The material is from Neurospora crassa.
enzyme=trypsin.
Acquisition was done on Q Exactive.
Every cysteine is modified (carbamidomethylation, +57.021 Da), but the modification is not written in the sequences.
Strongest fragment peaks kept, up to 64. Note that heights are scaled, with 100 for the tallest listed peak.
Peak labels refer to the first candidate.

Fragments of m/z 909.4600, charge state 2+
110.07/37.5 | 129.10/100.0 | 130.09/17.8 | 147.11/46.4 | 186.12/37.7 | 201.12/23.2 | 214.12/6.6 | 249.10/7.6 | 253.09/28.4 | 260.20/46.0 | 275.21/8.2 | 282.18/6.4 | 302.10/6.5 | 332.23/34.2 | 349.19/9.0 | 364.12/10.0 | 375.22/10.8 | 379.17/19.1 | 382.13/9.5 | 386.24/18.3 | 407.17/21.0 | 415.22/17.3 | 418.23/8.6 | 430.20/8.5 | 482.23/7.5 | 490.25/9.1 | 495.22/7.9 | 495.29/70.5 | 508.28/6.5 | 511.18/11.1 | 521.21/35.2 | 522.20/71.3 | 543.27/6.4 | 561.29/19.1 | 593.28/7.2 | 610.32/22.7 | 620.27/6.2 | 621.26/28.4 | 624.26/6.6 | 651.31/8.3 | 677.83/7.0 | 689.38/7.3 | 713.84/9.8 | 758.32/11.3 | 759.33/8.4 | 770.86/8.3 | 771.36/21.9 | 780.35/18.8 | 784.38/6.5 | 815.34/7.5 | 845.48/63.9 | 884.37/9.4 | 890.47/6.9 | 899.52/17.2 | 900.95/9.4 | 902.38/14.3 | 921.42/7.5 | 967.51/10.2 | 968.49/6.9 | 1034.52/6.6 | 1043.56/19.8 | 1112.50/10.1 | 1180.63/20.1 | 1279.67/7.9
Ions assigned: 147.11 (y_1 +K), 260.20 (y_2 +I), 375.22 (y_3 +D), 490.25 (y_4 +D), 561.29 (y_5 +A), 689.38 (y_6 +K), 899.52 (y_8 +PL), 1043.56 (y_10 +GS), 1180.63 (y_11 +H), 129.10 (y_1-H2O), 130.09 (y_1-NH3), 543.27 (y_5-H2O), 407.17 (b_4-NH3), 521.21 (b_5-H2O), 522.20 (b_5-NH3), 621.26 (b_6-NH3), 758.32 (b_7-NH3), 815.34 (b_8-NH3), 902.38 (b_9-NH3), 1112.50 (b_11-NH3), 713.84 (b_14-NH3++), 770.86 (b_15-H2O++), 771.36 (b_15-NH3++), 900.95 (p-NH3++), 253.09 (int. HD), 302.10 (int. ADD), 379.17 (int. HGSP), 110.07 (immonium H)
Plausible peptides:
  QGTHDVHGSPLKADDIK, probability 0.99
PTMs: none | Calculated monoisotopic mass: 1816.9068 Da | Precursor mass error: -0.7 ppm | Cleavages seen: 9 of 16 | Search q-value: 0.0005 | Protein's organism: Neurospora crassa | Observed mass: 1816.905 Da | Order not shown by the fragments: Q1-V6, G8-S9, P10-L11